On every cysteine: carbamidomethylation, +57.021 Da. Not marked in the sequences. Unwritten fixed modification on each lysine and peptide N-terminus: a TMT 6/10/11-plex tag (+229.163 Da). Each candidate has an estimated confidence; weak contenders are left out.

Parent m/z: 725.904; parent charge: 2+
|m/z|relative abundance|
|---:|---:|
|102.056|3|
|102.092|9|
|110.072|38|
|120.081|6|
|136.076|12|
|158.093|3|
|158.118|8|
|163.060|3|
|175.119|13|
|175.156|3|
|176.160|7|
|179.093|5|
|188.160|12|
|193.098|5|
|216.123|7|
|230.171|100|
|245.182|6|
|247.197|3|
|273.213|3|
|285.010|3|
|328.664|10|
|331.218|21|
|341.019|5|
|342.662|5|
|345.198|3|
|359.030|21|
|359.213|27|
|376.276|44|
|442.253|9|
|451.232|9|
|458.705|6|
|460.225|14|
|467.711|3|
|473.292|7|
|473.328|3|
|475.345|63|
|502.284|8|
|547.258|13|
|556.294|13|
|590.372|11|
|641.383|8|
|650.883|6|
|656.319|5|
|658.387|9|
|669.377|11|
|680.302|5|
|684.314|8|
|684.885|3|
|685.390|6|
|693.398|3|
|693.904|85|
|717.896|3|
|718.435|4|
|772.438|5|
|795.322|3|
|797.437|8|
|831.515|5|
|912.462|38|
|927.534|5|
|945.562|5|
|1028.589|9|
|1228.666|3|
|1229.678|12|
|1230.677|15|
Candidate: EM(ox)NLQDVK [0.99]
Modified residues: oxidation on M2 | Monoisotopic mass: 1449.7903 Da | Backbone bonds with an ion: 7 of 7 | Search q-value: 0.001 | Protein match: Exocyst complex component 4 (Exoc4, O35382) | Protein positions: 258-265 | Protein's organism: Mus musculus | Measured neutral mass: 1449.793 Da | Order not shown by the fragments: none
What each peak is: 102.056 [imm(E)]; 230.171 [whole tag]; 331.218 [a1]; 359.213 [b1]; 376.276 [y1]; 442.253 [b2-CH4SO]; 475.345 [y2]; 556.294 [b3-CH4SO]; 590.372 [y3]; 669.377 [b4-CH4SO]; 693.904 [precursor-CH4SO++]; 718.435 [y4]; 797.437 [b5-CH4SO]; 831.515 [y5]; 912.462 [b6-CH4SO]; 945.562 [y6]; 1028.589 [y7-CH4SO]

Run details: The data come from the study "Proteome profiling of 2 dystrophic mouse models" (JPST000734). The sample material stems from Mus musculus. Enzymatic digestion was performed using trypsin. Acquisition: HCD on Q Exactive.